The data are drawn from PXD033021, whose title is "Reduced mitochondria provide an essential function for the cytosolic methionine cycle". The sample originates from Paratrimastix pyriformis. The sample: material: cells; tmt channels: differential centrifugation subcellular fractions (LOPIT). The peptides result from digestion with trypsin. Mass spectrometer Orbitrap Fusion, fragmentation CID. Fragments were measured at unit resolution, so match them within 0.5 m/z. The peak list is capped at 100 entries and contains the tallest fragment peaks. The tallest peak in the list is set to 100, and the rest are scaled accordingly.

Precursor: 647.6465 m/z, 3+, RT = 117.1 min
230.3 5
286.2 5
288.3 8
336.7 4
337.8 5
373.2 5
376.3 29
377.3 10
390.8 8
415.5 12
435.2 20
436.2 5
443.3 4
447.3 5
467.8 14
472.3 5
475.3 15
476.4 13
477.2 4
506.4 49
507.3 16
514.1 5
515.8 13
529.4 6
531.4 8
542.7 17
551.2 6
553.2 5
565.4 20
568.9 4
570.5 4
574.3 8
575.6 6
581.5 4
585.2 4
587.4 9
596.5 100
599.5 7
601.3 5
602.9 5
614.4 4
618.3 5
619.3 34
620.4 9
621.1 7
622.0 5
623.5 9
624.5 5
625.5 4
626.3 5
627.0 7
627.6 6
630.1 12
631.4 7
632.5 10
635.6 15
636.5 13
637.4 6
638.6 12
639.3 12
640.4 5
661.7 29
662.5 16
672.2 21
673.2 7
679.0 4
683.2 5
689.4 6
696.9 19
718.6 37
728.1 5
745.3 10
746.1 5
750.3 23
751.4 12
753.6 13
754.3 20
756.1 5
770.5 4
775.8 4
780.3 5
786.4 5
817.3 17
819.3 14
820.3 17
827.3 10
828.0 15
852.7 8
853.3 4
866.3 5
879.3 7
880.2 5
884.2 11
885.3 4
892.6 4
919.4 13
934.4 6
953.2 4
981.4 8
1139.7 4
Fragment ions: y2 +LR (288.3); y3 +M[Oxidation] (435.2); y4 +A (506.4); y5 +L (619.3); y6 +M (750.3); y7 +E (879.3); y10²⁺ +FDQ (635.6); b2 +[TMT6plex]-C[Carbamidomethyl]G (447.3); b4 +PQ (672.2); b5 +F (819.3); b6 +D (934.4); b8²⁺ +QE (596.5); b9²⁺ +M (661.7); b10²⁺ +L (718.6); b11²⁺ +A (754.3); b12²⁺ +M[Oxidation] (827.3); y5-H2O (601.3); b8-H2O²⁺ (587.4); y3 13C (436.2); y4 13C (507.3); y5 13C (620.4); b4 13C (673.2); y6 13C (751.4)
Call: [TMT6plex]-C[Carbamidomethyl]GPQFDQEMLAM[Oxidation]LR (prob. 99%)
Modifications: a TMT 6/10/11-plex tag on the N-terminus, carbamidomethylation on C1 and oxidation on M12
Chemical formula: C79[13C]4H134N21[15N]O25S3
Bond coverage: 10 of 13
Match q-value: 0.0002
From protein: Ribosome production factor 1 (PAPYR_6219, A0ABQ8UI52)
Location: 968-981
Species: Paratrimastix pyriformis
Measured neutral mass: 1939.918 Da
Residues whose order the peaks leave open: C1-G2, P3-Q4, L13-R14